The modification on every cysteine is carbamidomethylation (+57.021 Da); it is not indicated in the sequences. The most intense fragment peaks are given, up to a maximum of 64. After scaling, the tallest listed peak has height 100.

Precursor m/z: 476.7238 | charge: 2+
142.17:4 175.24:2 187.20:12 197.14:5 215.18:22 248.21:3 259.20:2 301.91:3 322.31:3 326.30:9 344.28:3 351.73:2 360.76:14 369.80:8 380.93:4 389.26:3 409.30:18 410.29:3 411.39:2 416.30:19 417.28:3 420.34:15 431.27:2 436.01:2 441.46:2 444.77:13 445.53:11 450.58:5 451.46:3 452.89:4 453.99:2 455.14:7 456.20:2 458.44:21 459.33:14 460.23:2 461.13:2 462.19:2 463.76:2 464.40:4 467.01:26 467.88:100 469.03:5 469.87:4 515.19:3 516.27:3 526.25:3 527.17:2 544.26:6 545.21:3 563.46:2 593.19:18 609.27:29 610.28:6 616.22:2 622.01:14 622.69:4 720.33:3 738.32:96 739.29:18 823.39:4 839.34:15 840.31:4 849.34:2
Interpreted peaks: [(175.24, "y1"), (187.20, "a2"), (197.14, "b2-H2O"), (215.18, "b2"), (326.30, "b3-H2O"), (344.28, "b3"), (360.76, "y6-H2O^2"), (369.80, "y6^2"), (409.30, "y3"), (410.29, "y3 M+1"), (420.34, "y7^2"), (455.14, "b4-H2O"), (456.20, "b4-H2O M+1"), (467.88, "prec-H2O^2"), (526.25, "b5-H2O"), (544.26, "b5"), (545.21, "b5 M+1"), (609.27, "y5"), (610.28, "y5 M+1"), (720.33, "y6-H2O"), (738.32, "y6"), (739.29, "y6 M+1"), (839.34, "y7"), (840.31, "y7 M+1")]
Shortlist:
- ITEEASM[Oxidation]R [0.99]
PTMs: oxidation on M7 | Chemical formula: C37H65N11O16S | Matched intensity: 63% | Backbone bonds with an ion: 5 of 7 | Neutral mass: 951.433 Da | Residues the ladder does not order: E4-A5, S6-M7

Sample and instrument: The sample material stems from Magallana gigas. Experimental condition: material: gill mitochondria; extract: phosphoprotein-enriched mitochondrial proteins. Proteolysis was carried out with trypsin. The fragment scans are low resolution (about ±0.5 m/z).